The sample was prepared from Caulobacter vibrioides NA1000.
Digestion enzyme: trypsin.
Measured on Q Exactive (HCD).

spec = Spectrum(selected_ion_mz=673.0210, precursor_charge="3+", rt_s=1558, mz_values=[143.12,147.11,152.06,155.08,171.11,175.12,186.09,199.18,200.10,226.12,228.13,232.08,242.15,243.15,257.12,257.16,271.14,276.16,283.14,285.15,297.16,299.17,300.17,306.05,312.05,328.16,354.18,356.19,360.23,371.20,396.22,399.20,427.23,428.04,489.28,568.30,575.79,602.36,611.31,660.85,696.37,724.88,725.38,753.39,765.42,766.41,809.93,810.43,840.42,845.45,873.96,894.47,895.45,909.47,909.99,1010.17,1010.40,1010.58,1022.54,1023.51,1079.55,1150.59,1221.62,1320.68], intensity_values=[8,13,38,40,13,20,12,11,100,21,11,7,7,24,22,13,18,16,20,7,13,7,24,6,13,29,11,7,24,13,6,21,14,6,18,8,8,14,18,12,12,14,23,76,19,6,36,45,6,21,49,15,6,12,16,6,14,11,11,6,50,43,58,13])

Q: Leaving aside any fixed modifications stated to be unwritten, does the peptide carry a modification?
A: The answer is no.

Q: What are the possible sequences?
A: AGAAGALGGAVAAGQEYIEGRK (very strong)

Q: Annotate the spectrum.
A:
mz,ion
143.12,internal LG-28
147.11,y1
171.11,internal LG
186.09,internal GQ
200.10,b3
228.13,internal LGG
242.15,internal GAL
243.15,a4
257.12,internal AGQ
271.14,b4
285.15,internal GGAV
299.17,internal GALG
300.17,a5
328.16,b5
360.23,y3
371.20,a6
399.20,b6
489.28,y4
575.79,y10^2
602.36,y5
611.31,y11^2
660.85,y12^2
696.37,y13^2
724.88,y14^2
725.38,y14^2 isotope
753.39,y15^2
765.42,y6
809.93,y16^2
810.43,y16^2 isotope
845.45,y17^2
873.96,y18^2
894.47,y7
909.47,y19^2
1022.54,y8
1079.55,y9
1150.59,y10
1221.62,y11
1320.68,y12

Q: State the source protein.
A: OAR protein (CCNA_00974, A0A0H3C6X0), residues 519 to 540.

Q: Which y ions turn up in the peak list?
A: y1, y3, y4, y5, y6, y7, y8, y9, y10, y11, y12, y13, y14, y15, y16, y17, y18 and y19.

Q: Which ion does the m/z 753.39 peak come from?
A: The signal at m/z 753.39 corresponds to y15^2, namely the last 15 residues (GGAVAAGQEYIEGRK), charge 2+.